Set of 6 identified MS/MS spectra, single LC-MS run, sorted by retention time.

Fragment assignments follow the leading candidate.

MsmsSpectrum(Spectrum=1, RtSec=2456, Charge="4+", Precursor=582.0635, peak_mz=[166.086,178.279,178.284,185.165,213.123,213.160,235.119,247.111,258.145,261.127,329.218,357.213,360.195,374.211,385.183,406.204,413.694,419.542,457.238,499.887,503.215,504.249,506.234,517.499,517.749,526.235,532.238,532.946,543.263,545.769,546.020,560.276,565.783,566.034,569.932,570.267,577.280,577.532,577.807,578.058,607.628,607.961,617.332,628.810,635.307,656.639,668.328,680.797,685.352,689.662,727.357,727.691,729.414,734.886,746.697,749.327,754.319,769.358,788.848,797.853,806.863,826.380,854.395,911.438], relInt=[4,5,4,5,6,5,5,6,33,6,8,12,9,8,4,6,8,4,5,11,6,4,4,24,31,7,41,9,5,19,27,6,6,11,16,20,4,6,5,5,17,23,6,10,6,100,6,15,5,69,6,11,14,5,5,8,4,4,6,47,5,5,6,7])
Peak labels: 729.41 y7+, 560.28 b10++, 628.81 b11++ +H, 419.54 b11+++, 685.35 b12++ +L, 457.24 b12+++, 734.89 b13++ +V, 532.95 b14+++ +Q, 329.22 y3-H2O+, 577.81 precursor-NH3++++, 578.06 precursor-NH3++++ isotope
Rank 1: RIESGNHPDLHLVQPDGLSIK
Probability correct: 90%
Runners-up: -
Intensity explained: 10%
Backbone bonds with an ion: 5 of 20
Organism: Bacillus subtilis
Order not shown by the fragments: R1-L10, P15-K21

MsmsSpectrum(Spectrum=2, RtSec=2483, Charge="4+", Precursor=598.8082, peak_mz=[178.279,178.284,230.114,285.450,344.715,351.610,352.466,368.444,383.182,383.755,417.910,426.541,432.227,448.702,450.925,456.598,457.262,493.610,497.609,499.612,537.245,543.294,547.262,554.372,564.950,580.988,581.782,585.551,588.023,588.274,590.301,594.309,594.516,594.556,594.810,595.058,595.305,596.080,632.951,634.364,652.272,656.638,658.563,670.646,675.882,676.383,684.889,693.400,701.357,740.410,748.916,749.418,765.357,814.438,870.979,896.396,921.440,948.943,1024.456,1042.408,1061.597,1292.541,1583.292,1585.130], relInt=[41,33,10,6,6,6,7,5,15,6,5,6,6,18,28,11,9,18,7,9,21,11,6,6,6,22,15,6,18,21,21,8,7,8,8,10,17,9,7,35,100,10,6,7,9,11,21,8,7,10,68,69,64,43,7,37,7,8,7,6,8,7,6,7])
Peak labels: 537.25 y4+, 652.27 y5+ +D, 765.36 y6+ +L, 383.18 y6++, 896.40 y7+ +M, 448.70 y7++, 1024.46 y8+ +Q, 634.36 b12++, 684.89 b13++ +T, 748.92 b14++ +Q, 499.61 b14+++, 814.44 b15++ +M, 543.29 b15+++, 870.98 b16++ +L, 580.99 b16+++, 588.27 y5-CH4SO+, 701.36 y6-CH4SO+, 675.88 b13-H2O++, 740.41 b14-NH3++, 594.31 precursor-H2O++++, 594.56 precursor-NH3++++, 230.11 TQ internal, 594.81 precursor-NH3++++ isotope, 595.06 precursor-NH3++++ 2nd isotope, 595.31 precursor-NH3++++ 3rd isotope, 676.38 b13-H2O++ isotope, 749.42 b14++ isotope
Rank 1: KC[+71.0371]NALGKPVITATQMLDSM[+15.9949]QR
Probability correct: 90%
Runners-up: -
Organism: Bacillus subtilis

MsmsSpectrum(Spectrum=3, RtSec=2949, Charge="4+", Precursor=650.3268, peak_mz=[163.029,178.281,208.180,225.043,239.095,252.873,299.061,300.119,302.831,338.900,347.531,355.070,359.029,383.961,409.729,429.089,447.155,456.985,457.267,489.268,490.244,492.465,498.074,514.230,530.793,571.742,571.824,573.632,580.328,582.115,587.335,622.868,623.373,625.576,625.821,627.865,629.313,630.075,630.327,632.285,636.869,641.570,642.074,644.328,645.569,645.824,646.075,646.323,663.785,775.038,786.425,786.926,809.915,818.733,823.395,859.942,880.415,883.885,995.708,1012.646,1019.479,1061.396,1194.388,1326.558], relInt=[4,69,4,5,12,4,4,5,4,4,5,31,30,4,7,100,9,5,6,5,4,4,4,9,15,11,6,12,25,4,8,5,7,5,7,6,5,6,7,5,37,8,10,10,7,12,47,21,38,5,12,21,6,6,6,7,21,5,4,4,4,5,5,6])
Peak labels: 489.27 y4+, 823.40 y7+ +GNY, 880.42 y8+ +G, 514.23 y9++ +M[Oxidation], 571.74 y10++ +D, 1326.56 y12+ +PS, 663.79 y12++, 409.73 b7++, 530.79 b9++ +IE, 580.33 b10++ +V, 636.87 b11++ +L, 457.27 b12+++ +P, 786.43 b14++ +SD, 859.94 b15++ +M[Oxidation], 573.63 b15+++, 627.87 b11-H2O++, 645.82 precursor-H2O++++, 646.08 precursor-NH3++++, 300.12 PSD internal, 447.16 PSDM[Oxidation] internal, 646.32 precursor-NH3++++ isotope, 786.93 b14++ isotope
Rank 1: RKSPFTTIEVLPSDM[Oxidation]GGNYDNLK
Probability correct: 90%
Runners-up: -
Intensity explained: 43%
Backbone bonds with an ion: 10 of 22
Organism: Bacillus subtilis
Order not shown by the fragments: R1-T7, I8-E9, G17-Y19, D20-K23

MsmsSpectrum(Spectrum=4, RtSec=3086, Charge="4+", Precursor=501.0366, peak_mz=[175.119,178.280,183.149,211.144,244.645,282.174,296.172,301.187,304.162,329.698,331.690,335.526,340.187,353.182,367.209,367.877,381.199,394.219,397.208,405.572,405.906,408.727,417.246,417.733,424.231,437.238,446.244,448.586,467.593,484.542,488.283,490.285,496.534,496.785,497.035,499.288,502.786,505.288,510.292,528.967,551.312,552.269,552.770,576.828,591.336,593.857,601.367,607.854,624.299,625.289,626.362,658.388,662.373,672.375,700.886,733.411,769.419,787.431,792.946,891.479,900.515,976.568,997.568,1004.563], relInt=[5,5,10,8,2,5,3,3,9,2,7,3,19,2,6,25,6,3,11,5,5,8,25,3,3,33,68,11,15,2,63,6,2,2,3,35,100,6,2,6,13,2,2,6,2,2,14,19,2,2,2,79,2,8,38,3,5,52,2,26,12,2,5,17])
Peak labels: 175.12 y1+ +R, 304.16 y2+ +E, 417.25 y3+ +L, 488.28 y4+ +A, 244.65 y4++, 601.37 y5+ +I, 301.19 y5++, 658.39 y6+ +G, 329.70 y6++, 787.43 y7+ +E, 394.22 y7++, 900.52 y8+ +L, 997.57 y9+ +P, 499.29 y9++, 381.20 b3+ +RSH, 591.34 b5+ +PL, 296.17 b5++, 662.37 b6+ +A, 331.69 b6++, 733.41 b7+ +A, 367.21 b7++, 417.73 b8++ +T, 891.48 b9+ +G, 446.24 b9++, 1004.56 b10+ +L, 502.79 b10++, 335.53 b10+++, 551.31 b11++ +P, 367.88 b11+++, 607.85 b12++ +L, 405.57 b12+++, 672.38 b13++ +E, 448.59 b13+++, 700.89 b14++ +G, 467.59 b14+++, 505.29 b15+++ +I, 792.95 b16++ +A, 528.97 b16+++, 769.42 y7-H2O+, 490.29 y9-H2O++, 408.73 b8-H2O++, 437.24 b9-H2O++, 976.57 a10+, 496.53 precursor-H2O++++, 496.79 precursor-NH3++++, 183.15 PL-CO internal, 211.14 PL internal, 340.19 PLE internal, 397.21 PLEG internal, 510.29 PLEGI internal, 405.91 b12+++ isotope, 497.04 precursor-NH3++++ isotope
Rank 1: RSHPLAATGLPLEGIALER
Probability correct: 99%
Runners-up: -
Intensity explained: 96%
Backbone bonds with an ion: 15 of 18
Organism: Bacillus subtilis
Order not shown by the fragments: R1-H3, P4-L5

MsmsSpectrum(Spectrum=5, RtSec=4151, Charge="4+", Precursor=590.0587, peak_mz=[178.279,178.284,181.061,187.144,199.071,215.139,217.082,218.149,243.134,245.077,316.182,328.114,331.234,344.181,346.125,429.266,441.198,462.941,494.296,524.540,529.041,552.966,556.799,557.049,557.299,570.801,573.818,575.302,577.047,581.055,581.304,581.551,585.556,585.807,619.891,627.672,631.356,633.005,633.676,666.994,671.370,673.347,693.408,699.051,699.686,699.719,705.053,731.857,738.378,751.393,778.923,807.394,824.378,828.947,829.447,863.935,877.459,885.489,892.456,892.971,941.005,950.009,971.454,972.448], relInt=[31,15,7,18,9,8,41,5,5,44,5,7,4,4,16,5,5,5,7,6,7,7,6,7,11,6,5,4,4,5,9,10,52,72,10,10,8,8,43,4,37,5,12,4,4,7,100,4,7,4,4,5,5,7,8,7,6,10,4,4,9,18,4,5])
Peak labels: 218.15 y2+ +AK, 331.23 y3+ +L, 494.30 y4+ +Y, 631.36 y5+ +H, 316.18 y5++, 429.27 y7++ +LL, 828.95 y13++, 552.97 y13+++, 885.49 y14++ +L, 950.01 y15++ +E, 633.68 y15+++, 671.37 y16+++ +I, 705.05 y17+++ +T, 529.04 y17++++, 245.08 b2+ +DE, 346.13 b3+ +T, 807.39 b13++, 863.94 b14++ +L, 941.01 y15-H2O++, 328.11 b3-H2O+, 441.20 b4-H2O+, 217.08 a2+, 585.56 precursor-H2O++++, 585.81 precursor-NH3++++, 187.14 TI-CO internal, 215.14 TI internal, 243.13 IE internal, 344.18 ETI internal, 829.45 y13++ isotope
Rank 1: DETIELTHREFELLHYLAK
Probability correct: 99%
Runners-up: -
Intensity explained: 69%
Backbone bonds with an ion: 11 of 18
Organism: Bacillus subtilis
Order not shown by the fragments: D1-E2, T7-E12, A18-K19

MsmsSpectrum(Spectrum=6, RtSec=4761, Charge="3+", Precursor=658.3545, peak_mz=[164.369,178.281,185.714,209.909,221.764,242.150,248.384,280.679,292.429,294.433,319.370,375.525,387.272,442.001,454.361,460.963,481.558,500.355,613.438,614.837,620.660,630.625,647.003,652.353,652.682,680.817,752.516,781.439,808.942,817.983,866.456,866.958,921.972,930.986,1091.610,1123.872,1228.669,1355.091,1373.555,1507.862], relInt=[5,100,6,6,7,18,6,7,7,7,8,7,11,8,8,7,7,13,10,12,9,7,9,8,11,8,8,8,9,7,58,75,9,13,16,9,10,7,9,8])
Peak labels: 387.27 y3+ +VLR, 500.36 y4+ +I, 613.44 y5+ +L, 1091.61 y9+, 1228.67 y10+ +H, 614.84 y10++, 808.94 y13++ +FQL, 866.46 y14++ +D, 620.66 y15+++ +Q, 242.15 b2+ +LQ, 680.82 b11++, 921.97 y15-NH3++, 652.35 precursor-H2O+++, 652.68 precursor-NH3+++, 866.96 y14++ isotope
Rank 1: LQDFQLHDDFTLIVLR
Probability correct: 90%
Runners-up: -
Intensity explained: 50%
Backbone bonds with an ion: 8 of 15
Organism: Bacillus subtilis
Order not shown by the fragments: F4-L6, D8-T11, V14-R16

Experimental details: Sample species: Bacillus subtilis subsp. subtilis str. 168. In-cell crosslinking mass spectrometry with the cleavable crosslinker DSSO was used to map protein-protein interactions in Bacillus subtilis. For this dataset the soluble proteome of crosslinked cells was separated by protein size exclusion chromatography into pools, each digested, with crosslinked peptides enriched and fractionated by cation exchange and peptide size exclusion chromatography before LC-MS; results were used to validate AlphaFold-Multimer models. Conditions of this sample: strain: 168; material: cells, soluble proteome; treatment: in-cell crosslinking with DSSO; extract: crosslinked peptides enriched by cation exchange and size exclusion chromatography. Cleaved with trypsin. Data acquired on Orbitrap Fusion Lumos.